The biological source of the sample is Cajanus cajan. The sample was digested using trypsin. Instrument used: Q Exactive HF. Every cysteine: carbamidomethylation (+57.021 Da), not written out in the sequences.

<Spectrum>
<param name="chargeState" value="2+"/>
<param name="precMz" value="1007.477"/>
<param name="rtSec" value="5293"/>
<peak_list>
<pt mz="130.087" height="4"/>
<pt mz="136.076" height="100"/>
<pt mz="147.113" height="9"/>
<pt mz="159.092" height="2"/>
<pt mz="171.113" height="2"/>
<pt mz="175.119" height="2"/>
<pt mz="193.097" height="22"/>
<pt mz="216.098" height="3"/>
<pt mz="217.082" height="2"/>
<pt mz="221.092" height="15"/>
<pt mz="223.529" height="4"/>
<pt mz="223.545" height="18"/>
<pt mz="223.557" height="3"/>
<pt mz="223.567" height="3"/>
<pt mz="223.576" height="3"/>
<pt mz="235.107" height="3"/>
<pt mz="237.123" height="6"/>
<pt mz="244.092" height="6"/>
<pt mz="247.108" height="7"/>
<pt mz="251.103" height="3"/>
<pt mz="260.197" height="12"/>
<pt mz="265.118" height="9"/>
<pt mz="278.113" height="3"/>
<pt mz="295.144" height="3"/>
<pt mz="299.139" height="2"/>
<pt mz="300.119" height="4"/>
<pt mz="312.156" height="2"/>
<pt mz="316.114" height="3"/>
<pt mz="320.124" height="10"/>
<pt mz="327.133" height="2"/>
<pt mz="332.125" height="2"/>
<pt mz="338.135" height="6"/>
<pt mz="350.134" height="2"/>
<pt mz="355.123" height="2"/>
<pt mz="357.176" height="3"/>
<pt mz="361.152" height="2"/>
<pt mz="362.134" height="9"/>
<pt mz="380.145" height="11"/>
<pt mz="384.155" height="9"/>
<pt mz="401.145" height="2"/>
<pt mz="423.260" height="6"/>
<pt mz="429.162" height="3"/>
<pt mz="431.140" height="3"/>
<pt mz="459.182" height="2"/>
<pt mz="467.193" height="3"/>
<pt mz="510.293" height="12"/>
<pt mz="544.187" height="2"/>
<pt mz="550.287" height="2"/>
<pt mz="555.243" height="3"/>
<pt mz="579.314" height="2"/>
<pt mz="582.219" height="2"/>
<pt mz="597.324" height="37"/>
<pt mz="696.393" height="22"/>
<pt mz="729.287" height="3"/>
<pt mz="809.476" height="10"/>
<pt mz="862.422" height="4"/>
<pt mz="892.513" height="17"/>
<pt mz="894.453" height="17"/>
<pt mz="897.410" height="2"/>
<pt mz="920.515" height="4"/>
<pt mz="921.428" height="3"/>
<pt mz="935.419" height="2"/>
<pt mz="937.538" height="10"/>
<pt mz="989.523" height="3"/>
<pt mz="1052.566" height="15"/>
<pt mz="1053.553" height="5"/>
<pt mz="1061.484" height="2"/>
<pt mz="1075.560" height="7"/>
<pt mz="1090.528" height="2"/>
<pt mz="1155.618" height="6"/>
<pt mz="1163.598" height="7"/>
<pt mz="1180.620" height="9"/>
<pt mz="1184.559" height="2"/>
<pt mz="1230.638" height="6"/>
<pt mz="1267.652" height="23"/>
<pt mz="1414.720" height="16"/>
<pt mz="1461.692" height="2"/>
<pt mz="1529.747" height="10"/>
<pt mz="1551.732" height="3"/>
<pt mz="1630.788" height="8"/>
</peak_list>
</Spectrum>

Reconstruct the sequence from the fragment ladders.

In neutral form, the 2+ precursor at m/z 1007.477 has a mass of 2012.939 Da.

y series | from C-terminus | start H2O + H+ (19.018):
y1 147.113: +128.095 = K
y2 260.197: +113.084 = L/I
y3 423.260: +163.063 = Y
y4 510.293: +87.033 = S
y5 597.324: +87.031 = S
y6 696.393: +99.069 = V
y7 809.476: +113.083 = L/I
y8 937.538: +128.062 = Q
y9 1052.566: +115.028 = D
y10 1180.620: +128.054 = Q
y11 1267.652: +87.032 = S
y12 1414.720: +147.068 = F
y13 1529.747: +115.027 = D
y14 1630.788: +101.041 = T
Last y ion to whole peptide (MH+): 383.16 = a gap that this step does not resolve

b series, N-terminal residue first, counted from a proton (1.007):
b2 221.092: +220.085 = possibly G + Y
b3 384.155: +163.063 = Y

These singly charged ions give only part of the sequence: <220.085>YTDFSQDQLVSSYLK. Any L could be I.

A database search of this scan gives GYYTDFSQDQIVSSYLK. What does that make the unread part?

The gap of 220.085 is GY, calculated 220.085.
Calculated mass 2012.937 Da; observed 2012.939 Da.

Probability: 99%
Peak assignments: 136.076 [imm Y], 597.324 [y(5)], 1267.652 [y(11)], 696.393 [y(6)], 193.097 [a(2)], 1414.720 [y(12)], 1052.566 [y(9)], 221.092 [b(2)], 260.197 [y(2)], 510.293 [y(4)], 380.145 [internal-YTD], 320.124 [internal-SSY-H2O], 937.538 [y(8)], 1529.747 [y(13)], 809.476 [y(7)], 265.118 [internal-YT], 362.134 [internal-YTD-H2O], 1180.620 [y(10)], 384.155 [b(3)], 147.113 [y(1)], 1630.788 [y(14)], 247.108 [internal-YT-H2O], 1163.598 [y(10)-NH3], 237.123 [internal-YT-CO], 338.135 [internal-SSY], 423.260 [y(3)], 244.092 [internal-QD], 920.515 [y(8)-NH3], 130.087 [y(1)-NH3], 357.176 [internal-DQI], 251.103 [internal-SY], 467.193 [b(4)-H2O], 235.107 [internal-FS], 216.098 [internal-SQ], 729.287 [b(6)-H2O], 350.134 [internal-DFS], 582.219 [b(5)-H2O], 299.139 [internal-YY-CO], 459.182 [internal-SQDQ], 579.314 [y(5)-H2O], 332.125 [internal-DFS-H2O], 217.082 [internal-TD], 327.133 [internal-YY]